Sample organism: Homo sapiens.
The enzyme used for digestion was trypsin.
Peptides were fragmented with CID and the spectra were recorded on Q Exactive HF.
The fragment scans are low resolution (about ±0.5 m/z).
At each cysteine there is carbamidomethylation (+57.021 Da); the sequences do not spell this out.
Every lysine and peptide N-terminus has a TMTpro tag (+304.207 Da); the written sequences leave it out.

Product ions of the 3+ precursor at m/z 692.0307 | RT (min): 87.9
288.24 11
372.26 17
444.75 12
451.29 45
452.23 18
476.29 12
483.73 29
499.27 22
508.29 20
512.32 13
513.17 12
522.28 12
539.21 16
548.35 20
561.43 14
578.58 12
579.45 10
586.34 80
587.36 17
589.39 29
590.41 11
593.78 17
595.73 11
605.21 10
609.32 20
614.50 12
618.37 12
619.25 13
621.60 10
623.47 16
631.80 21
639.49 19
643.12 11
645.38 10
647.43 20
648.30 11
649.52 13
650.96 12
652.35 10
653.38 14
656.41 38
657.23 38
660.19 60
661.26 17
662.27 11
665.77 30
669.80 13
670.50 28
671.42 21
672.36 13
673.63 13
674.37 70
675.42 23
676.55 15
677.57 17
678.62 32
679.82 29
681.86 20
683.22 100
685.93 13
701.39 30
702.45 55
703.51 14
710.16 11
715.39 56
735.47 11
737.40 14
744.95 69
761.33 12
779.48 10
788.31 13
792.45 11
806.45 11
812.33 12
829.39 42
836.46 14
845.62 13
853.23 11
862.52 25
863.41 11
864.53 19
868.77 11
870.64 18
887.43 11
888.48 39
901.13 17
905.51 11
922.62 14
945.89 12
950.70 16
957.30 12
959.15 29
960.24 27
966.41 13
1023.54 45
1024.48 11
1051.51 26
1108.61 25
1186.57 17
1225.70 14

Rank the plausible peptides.
GNLLWYGHQDSPQVR (confidence 99%)

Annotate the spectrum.
b2 476.29
y8(2+) 483.73
y4 499.27
y9(2+) 512.32
y5 586.34
y5 13C 587.36
b3 589.39
b3 13C 590.41
y10(2+) 593.78
b8(2+) 623.47
y6 701.39
b4 702.45
b4 13C 703.51
b10(2+) 744.95
b11(2+) 788.31
y7 829.39
b5 888.48
b13(2+) 901.13
b14(2+) 950.70
y8 966.41
y9 1023.54
y9 13C 1024.48
b6 1051.51
b7 1108.61
y10 1186.57

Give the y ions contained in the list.
y4, y5, y6, y7, y8, y9 and y10.

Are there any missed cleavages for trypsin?
No.